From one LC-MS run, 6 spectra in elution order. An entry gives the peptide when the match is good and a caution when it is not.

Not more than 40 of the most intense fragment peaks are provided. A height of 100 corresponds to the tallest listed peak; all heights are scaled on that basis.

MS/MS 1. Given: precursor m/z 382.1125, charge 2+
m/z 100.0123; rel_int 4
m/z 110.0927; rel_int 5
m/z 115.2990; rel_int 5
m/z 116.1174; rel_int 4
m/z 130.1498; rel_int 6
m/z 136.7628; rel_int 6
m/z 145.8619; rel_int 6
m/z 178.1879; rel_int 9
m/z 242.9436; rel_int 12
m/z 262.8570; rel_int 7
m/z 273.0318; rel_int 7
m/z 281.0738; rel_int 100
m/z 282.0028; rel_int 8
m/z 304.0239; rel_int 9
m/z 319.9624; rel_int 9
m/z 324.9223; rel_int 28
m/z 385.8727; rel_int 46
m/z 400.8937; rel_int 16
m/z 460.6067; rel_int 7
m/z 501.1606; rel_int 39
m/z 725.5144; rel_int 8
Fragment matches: -
What it could be: no confident match

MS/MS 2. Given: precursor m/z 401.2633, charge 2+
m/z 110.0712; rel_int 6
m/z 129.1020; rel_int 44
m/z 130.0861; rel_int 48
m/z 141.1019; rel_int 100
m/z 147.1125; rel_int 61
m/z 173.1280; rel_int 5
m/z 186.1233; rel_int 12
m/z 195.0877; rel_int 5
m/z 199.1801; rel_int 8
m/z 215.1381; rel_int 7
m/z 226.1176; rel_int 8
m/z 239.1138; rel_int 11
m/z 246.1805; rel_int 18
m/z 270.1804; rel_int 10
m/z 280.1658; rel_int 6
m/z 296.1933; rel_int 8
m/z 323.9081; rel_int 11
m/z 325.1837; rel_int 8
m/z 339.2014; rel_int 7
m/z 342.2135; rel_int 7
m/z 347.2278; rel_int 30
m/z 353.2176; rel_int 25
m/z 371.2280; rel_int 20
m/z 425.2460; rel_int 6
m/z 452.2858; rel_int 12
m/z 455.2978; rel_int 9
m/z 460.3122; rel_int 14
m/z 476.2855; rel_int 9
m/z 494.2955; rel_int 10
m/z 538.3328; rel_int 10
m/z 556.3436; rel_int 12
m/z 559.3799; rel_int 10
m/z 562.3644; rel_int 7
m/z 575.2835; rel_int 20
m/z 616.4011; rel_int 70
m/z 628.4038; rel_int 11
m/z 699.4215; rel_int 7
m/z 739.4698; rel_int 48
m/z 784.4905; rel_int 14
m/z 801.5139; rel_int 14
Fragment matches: -
What it could be: unassigned

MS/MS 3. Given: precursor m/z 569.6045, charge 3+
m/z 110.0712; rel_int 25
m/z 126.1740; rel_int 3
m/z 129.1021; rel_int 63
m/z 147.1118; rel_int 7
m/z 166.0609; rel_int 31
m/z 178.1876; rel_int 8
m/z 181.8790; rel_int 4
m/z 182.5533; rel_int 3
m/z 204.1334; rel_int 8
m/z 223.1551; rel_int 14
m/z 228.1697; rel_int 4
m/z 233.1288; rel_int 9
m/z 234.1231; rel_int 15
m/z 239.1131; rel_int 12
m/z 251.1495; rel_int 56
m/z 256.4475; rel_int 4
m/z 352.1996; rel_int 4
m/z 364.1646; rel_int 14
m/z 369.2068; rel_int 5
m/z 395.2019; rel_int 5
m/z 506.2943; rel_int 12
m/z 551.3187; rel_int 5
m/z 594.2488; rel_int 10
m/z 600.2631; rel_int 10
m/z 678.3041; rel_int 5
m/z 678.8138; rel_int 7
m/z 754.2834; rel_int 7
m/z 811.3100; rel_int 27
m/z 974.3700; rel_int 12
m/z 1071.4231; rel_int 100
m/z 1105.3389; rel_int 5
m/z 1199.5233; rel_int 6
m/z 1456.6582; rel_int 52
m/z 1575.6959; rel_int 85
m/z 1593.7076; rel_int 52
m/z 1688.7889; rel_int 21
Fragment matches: 1071.4231: y9; 1575.6959: y14-H2O; 129.1021: y1-H2O; 251.1495: b2; 1593.7076: y14; 1456.6582: y13; 811.3100: y7; 110.0712: Imm-H; 223.1551: a2; 364.1646: y3; 239.1131: internal HT; 974.3700: y8; 600.2631: y10 2+; 594.2488: y5; 204.1334: y2; 147.1118: y1; 754.2834: y6; 1199.5233: y10; 678.3041: y12 2+; 395.2019: internal HTGV; 352.1996: b3; 228.1697: internal VK
What it could be:
* IHTGVKPYGC[Carbamidomethyl]TEC[Carbamidomethyl]GK (almost certain, 99%)
PTMs: carbamidomethylation on C10 and carbamidomethylation on C13 | Precursor error: +0.0 ppm | Backbone bonds with an ion: 12 of 14

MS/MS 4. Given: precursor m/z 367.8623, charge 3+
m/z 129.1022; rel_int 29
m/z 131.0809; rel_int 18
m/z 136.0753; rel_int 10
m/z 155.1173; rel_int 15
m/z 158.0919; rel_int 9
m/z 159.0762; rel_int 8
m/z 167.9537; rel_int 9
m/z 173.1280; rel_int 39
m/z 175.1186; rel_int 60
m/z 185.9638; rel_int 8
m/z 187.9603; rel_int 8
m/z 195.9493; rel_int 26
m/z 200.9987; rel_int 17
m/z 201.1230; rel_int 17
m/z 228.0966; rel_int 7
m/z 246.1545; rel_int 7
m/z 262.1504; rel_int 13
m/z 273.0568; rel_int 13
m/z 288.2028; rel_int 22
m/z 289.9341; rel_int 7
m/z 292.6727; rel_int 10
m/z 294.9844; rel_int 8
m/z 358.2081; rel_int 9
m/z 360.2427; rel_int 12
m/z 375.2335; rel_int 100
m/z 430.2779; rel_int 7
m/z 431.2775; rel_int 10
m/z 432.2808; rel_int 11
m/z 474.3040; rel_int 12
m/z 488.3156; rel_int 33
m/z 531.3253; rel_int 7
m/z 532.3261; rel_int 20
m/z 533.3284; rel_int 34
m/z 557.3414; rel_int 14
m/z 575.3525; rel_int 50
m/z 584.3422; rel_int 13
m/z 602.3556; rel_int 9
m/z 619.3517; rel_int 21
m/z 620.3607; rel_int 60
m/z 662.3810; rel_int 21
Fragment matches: -
What it could be: not identified

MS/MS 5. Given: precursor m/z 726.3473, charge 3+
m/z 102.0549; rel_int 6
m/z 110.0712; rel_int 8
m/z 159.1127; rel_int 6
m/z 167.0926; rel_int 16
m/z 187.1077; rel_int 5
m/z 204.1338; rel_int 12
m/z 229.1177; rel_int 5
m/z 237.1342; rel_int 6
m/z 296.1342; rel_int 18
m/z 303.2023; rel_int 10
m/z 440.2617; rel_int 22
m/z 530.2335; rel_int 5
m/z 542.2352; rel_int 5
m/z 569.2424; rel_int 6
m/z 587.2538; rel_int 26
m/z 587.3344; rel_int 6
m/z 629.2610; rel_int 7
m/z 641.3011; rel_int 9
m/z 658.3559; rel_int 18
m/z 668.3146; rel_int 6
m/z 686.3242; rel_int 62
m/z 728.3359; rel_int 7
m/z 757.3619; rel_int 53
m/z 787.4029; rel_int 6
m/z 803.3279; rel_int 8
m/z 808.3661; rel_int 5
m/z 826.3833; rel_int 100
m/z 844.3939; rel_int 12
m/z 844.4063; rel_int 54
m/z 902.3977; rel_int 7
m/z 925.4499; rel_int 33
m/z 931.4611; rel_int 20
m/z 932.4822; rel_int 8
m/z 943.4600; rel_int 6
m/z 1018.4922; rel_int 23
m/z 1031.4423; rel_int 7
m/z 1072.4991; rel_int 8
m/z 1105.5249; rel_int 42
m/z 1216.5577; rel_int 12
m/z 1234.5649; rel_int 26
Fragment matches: -
What it could be: none found

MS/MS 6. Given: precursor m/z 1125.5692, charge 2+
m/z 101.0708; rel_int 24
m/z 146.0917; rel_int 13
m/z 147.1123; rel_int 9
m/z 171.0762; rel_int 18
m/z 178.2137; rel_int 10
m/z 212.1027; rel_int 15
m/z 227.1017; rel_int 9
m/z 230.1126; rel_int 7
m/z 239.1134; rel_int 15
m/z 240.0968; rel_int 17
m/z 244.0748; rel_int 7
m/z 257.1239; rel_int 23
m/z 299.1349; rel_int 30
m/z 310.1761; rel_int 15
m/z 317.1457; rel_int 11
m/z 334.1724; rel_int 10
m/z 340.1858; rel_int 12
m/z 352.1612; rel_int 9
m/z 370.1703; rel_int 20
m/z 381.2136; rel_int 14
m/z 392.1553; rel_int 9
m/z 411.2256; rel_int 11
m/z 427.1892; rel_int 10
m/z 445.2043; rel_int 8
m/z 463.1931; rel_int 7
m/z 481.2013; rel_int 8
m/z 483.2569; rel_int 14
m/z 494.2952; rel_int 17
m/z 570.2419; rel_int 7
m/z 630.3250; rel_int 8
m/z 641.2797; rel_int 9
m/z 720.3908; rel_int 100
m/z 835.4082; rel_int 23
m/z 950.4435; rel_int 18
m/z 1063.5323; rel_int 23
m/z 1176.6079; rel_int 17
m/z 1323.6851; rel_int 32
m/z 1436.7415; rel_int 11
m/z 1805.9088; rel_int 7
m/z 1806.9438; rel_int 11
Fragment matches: -
What it could be: unknown

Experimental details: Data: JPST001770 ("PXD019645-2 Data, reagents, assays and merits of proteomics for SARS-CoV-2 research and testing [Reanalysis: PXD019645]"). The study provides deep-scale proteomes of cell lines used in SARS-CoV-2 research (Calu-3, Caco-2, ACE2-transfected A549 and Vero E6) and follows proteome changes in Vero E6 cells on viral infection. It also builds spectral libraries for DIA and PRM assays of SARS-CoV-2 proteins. The digest was prepared with trypsin. Note that the instrument was Orbitrap Fusion Lumos.